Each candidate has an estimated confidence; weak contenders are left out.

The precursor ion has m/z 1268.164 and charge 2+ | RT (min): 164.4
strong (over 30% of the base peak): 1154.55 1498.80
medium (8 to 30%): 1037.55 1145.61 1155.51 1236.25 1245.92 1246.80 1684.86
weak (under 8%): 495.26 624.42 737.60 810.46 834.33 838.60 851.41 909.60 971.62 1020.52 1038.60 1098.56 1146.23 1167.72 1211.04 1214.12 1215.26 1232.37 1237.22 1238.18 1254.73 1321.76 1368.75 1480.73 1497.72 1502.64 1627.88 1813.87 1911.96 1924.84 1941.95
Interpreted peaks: {"y3 +FTK[TMT6plex]": 624.42, "y4 +L": 737.60, "y5 +T": 838.60, "y6 +A": 909.60, "y7 +E": 1038.60, "y8 +E": 1167.72, "y9 +S": 1254.73, "y11 +PF": 1498.80, "y12 +E": 1627.88, "y13 +G": 1684.86, "y14 +E": 1813.87, "y15 +Q": 1941.95, "y19++": 1154.55, "y20++ +L": 1211.04, "b5": 495.26, "b8 +VQE": 851.41, "b10 +GE": 1037.55, "b13 +PFS": 1368.75, "b14 +E": 1497.72, "b18": 1911.96, "y15-NH3": 1924.84, "y19-H2O++": 1145.61}
Ranked matches:
  NLPGLVQEGEPFSEEATLFTK[TMT6plex] (firm, 99%)
Formula: C112[13C]4H180N25[15N]O37
Intensity explained: 74%
Protein match: Staphylococcal nuclease domain-containing protein 1 (Snd1, Q78PY7)
Protein positions: 566-586
Protein's organism: Mus musculus
Precursor neutral mass: 2534.313 Da
Residues whose order the peaks leave open: P3-L5, P11-F12, F19-K21

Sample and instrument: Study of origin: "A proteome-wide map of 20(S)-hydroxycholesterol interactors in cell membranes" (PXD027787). The sample is from Mus musculus. Sample details: strain: NIH3T3; material: cell lysate; extract: biotinylated 20(S)-hydroxycholesterol probe pulldown; method: TMT6plex labelling, real-time search. Protein cleavage by trypsin. Tandem mass spectra were obtained by CID. Low-resolution MS/MS; allow 0.5 m/z on fragment masses.